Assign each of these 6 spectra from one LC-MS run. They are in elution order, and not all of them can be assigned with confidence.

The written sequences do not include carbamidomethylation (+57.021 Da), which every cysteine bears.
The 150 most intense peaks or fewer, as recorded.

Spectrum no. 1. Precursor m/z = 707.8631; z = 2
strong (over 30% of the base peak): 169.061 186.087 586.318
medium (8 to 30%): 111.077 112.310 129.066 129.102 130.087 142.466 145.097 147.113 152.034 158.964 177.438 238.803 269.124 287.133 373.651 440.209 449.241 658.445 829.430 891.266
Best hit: GQTADLDKPENVK, probability 0.90
Elemental formula: C59H99N17O23; Share of listed intensity explained: 59%; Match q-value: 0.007
Fragment ions: 129.102 [y1-H2O]; 130.087 [y1-NH3]; 147.113 [y1]; 169.061 [b2-NH3]; 186.087 [b2]; 269.124 [b3-H2O]; 287.133 [b3]; 586.318 [y5]; 829.430 [y7]

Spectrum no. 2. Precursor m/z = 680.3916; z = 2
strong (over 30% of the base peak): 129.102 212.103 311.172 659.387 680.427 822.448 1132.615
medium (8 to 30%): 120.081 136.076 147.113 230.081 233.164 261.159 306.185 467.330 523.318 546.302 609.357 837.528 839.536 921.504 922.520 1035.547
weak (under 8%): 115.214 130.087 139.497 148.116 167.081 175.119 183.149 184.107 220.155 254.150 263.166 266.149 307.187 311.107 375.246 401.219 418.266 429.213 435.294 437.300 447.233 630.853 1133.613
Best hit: VKPNVYIVNTGR, probability 0.99
Elemental formula: C61H102N18O17; Share of listed intensity explained: 50%; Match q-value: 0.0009
Fragment ions: 136.076 [Y immonium]; 175.119 [y1]; 184.107 [int PN-CO]; 212.103 [int PN]; 311.172 [int PNV]; 429.213 [y4-H2O]; 447.233 [y4]; 546.302 [y5]; 630.853 [y11++]; 659.387 [y6]; 822.448 [y7]; 921.504 [y8]; 1035.547 [y9]; 1132.615 [y10]; 1133.613 [y10 M+1]

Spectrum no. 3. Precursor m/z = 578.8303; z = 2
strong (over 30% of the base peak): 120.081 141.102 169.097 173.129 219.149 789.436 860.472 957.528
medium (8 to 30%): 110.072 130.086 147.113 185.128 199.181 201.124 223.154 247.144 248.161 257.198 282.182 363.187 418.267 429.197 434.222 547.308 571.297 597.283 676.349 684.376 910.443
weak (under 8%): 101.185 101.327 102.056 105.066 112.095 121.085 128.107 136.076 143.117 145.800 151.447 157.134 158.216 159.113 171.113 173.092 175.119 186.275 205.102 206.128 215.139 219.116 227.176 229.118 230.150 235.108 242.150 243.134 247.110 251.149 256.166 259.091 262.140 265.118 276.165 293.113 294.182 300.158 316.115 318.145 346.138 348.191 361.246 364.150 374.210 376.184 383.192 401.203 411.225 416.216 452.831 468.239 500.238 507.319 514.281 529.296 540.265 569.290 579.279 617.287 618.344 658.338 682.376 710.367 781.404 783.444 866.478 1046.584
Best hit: LIM(+15.99)VIGGGGPAR, probability 0.90
Elemental formula: C50H89N15O14S; Share of listed intensity explained: 6%; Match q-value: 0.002
Fragment ions: 175.119 [y1]; 199.181 [a2]; 227.176 [b2]; 374.210 [b3]; 514.281 [y6]; 571.297 [y7]; 684.376 [y8]; 783.444 [y9]
Likely co-fragmented peptide: SIPAIEEGITK [z=2] - 147.113 [y1]; 201.124 [b2]; 248.161 [y2]; 361.246 [y3]; 418.267 [y4]; 547.308 [y5]; 676.349 [y6]; 789.436 [y7]; 860.472 [y8]; 957.528 [y9]

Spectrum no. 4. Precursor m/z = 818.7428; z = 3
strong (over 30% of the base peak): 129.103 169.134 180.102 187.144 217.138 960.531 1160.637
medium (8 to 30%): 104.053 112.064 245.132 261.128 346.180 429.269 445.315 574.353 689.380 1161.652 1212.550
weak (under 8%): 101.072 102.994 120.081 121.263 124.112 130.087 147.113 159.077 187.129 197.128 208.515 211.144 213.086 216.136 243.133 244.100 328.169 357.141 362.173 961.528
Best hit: IMTIETADSANM(+15.99)SIGTIDEGLKK, probability 0.65; or IM(+15.99)TIETADSANMSIGTIDEGLKK, probability 0.25
Same sequence; the site is what is uncertain.
Fragment ions for the leading candidate: 104.053 [M immonium]; 129.103 [y1-H2O]; 130.087 [y1-NH3]; 147.113 [y1]; 159.077 [int SA]; 217.138 [a2]; 243.133 [int IE]; 245.132 [b2]; 328.169 [b3-H2O]; 346.180 [b3]; 445.315 [y4]; 574.353 [y5]; 689.380 [y6]; 960.531 [y9]; 961.528 [y9 M+1]; 1160.637 [y11]

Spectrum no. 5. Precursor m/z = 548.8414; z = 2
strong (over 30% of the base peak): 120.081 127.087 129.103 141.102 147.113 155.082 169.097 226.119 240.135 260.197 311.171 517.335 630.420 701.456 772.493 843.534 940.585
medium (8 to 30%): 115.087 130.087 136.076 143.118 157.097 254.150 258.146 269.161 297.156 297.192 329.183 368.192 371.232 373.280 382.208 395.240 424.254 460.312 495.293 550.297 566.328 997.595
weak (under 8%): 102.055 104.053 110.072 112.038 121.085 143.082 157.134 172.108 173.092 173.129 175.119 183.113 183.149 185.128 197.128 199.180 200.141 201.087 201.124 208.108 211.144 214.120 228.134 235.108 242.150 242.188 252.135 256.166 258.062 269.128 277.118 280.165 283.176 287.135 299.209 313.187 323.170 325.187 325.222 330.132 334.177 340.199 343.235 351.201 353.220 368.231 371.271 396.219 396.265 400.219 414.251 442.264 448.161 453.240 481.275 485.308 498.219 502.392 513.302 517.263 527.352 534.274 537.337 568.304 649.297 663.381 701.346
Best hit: VGPAAAIGSILK, probability 0.99
Elemental formula: C50H89N13O14; Share of listed intensity explained: 77%; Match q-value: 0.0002
Fragment ions: 115.087 [int AA-CO]; 127.087 [int GP-CO]; 129.103 [a2]; 130.087 [y1-NH3]; 141.102 [int PA-CO]; 143.082 [int AA]; 147.113 [y1]; 155.082 [int GP]; 157.097 [b2]; 157.134 [int AI-CO]; 169.097 [int PA]; 173.129 [int SI-CO]; 183.113 [int SI-H2O]; 185.128 [int AI]; 201.124 [int SI]; 214.120 [int AAA]; 226.119 [int GPA]; 240.135 [int PAA]; 242.150 [int AIG]; 242.188 [y2-H2O]; 254.150 [b3]; 256.166 [int AAI]; 258.146 [int IGS]; 260.197 [y2]; 297.156 [int GPAA]; 297.192 [a4]; 311.171 [int PAAA]; 313.187 [int AAIG]; 325.187 [b4]; 329.183 [int AIGS]; 368.231 [a5]; 371.232 [int IGSI]; 373.280 [y3]; 396.219 [b5]; 424.254 [int PAAAI]; 460.312 [y4]; 481.275 [int PAAAIG]; 517.335 [y5]; 630.420 [y6]; 701.456 [y7]; 772.493 [y8]; 843.534 [y9]; 940.585 [y10]; 997.595 [y11]

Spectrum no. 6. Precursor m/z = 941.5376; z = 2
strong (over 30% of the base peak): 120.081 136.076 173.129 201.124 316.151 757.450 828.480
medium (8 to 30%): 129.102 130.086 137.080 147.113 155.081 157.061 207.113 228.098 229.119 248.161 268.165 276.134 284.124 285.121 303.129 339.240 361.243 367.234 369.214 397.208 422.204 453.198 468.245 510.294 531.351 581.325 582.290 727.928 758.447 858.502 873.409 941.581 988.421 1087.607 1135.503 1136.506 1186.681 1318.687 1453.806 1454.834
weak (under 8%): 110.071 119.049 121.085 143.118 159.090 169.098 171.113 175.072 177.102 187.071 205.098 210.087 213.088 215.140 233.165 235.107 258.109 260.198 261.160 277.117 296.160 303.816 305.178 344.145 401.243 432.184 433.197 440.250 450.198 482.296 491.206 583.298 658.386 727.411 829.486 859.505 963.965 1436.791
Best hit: SLDIPGLVQTSLNNGILK, probability 0.98
Elemental formula: C83H144N22O27; Share of listed intensity explained: 29%; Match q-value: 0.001
Fragment ions: 129.102 [y1-H2O]; 130.086 [y1-NH3]; 147.113 [y1]; 173.129 [a2]; 201.124 [b2]; 260.198 [y2]; 268.165 [int IPG]; 316.151 [b3]; 367.234 [int PGLV]; 658.386 [y6]; 727.411 [y14++]; 858.502 [y8]; 859.505 [y8 M+1]; 1087.607 [y10]; 1186.681 [y11]; 1436.791 [y14-NH3]
Likely co-fragmented peptide: SSAGFIDDFLAPEGIITK [z=2] - 175.072 [b2]; 248.161 [y2]; 303.129 [b4]; 361.243 [y3]; 450.198 [b5]; 531.351 [y5]; 757.450 [y7]; 828.480 [y8]; 1318.687 [y12]

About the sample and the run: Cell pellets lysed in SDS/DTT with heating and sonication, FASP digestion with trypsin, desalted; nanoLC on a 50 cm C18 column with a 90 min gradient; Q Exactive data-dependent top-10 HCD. Recorded for this sample: organism: Treponema pedis; material: cell pellet. Proteins were digested with trypsin. The instrument in this experiment was Q Exactive.